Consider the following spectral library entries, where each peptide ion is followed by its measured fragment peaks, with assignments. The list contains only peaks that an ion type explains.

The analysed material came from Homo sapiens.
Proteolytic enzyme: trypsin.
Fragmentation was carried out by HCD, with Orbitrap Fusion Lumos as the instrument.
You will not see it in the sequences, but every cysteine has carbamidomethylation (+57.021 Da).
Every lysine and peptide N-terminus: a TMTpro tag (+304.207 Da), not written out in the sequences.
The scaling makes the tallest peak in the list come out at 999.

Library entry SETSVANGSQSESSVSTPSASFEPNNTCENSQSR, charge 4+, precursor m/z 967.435
120.081 82 immonium F
227.102 84 int(EP)
238.118 124 int(PSA-H2O)
256.129 81 int(PSA)
262.151 127 y2
521.289 85 b2
591.283 178 y5
619.272 139 int(PSASFE)
645.265 92 y11-NH3 2+
653.775 234 y11 2+
691.358 162 b4-H2O
709.369 269 b4
720.326 94 y6
790.428 72 b5-H2O
808.437 490 b5
879.474 446 b6
880.358 167 y7
954.400 92 y17-NH3 2+
962.909 123 y17 2+
981.403 119 y8
993.516 262 b7
1050.538 140 b8
1095.447 88 y9
1137.570 163 b9
1265.625 88 b10
1266.631 106 b10 13C
1289.519 190 y11-NH3
1306.542 999 y11
1417.576 72 y12-H2O
1435.585 194 y12
1481.703 71 b12
1582.648 87 y13
Certainty: 99%

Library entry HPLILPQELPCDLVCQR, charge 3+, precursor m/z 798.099
175.119 56 y1
183.149 69 int(PL-CO)
198.123 51 int(PQ-CO)
211.144 63 int(PL)
226.118 258 int(PQ)
258.108 40 int(QE)
270.167 113 b2 2+
305.214 60 tag ion
324.228 60 int(PLI)
326.709 476 b3 2+
355.161 401 int(PQE)
371.192 33 int(QEL)
373.117 58 int(PCD)
383.251 429 b4 2+
414.279 107 a1
439.793 100 b5 2+
442.274 739 b1
463.208 59 y3
468.245 186 int(LPQE)
486.201 57 int(LPCD)
524.239 124 y8 2+
562.276 48 y4
616.870 55 b8 2+
617.371 57 b8 2+ 13C
624.416 54 a3
652.410 199 b3
675.360 229 y5
737.499 66 a4
765.494 309 b4
790.387 83 y6
850.584 37 a5
878.578 437 b5
950.417 99 y7
1030.444 54 y8-NH3
1047.470 999 y8
1160.554 149 y9
1289.597 145 y10
1400.631 46 y11-NH3
1417.654 36 y11
1418.660 52 y11 13C
1514.707 364 y12
1515.709 452 y12 13C
Certainty: 99%